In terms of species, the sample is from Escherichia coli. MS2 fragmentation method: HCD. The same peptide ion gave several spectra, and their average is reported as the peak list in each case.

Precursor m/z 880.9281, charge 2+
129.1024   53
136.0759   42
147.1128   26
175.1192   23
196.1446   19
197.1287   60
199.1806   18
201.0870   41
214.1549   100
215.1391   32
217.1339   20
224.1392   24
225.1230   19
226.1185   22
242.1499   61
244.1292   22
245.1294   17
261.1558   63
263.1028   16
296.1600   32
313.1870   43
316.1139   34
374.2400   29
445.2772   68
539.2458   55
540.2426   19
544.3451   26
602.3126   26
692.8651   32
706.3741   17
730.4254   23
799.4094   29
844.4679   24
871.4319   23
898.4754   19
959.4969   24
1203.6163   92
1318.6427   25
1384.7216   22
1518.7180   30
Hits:
1. QLAEDPFN[Deamidated]N[Deamidated]WVALNK (about even, 55%)
2. Q[Deamidated]LAEDPFN[Deamidated]NWVALNK (about even, 40%)
Same sequence; the site is what is uncertain.
Taxon: Escherichia coli
Annotation, assuming the first: 129.10 y1-H2O | 147.11 y1 | 201.09 int AE | 214.15 a2 | 217.13 int PF-CO | 224.14 b2-H2O | 225.12 b2-NH3 | 242.15 b2 | 244.13 y2-NH3 | 245.13 int PF | 261.16 y2 | 263.10 int FN[Deamidated] | 296.16 b3-NH3 | 313.19 b3 | 316.11 int AED | 374.24 y3 | 445.28 y4 | 539.25 b5-H2O | 540.24 b5-H2O isotope | 544.35 y5 | 730.43 y6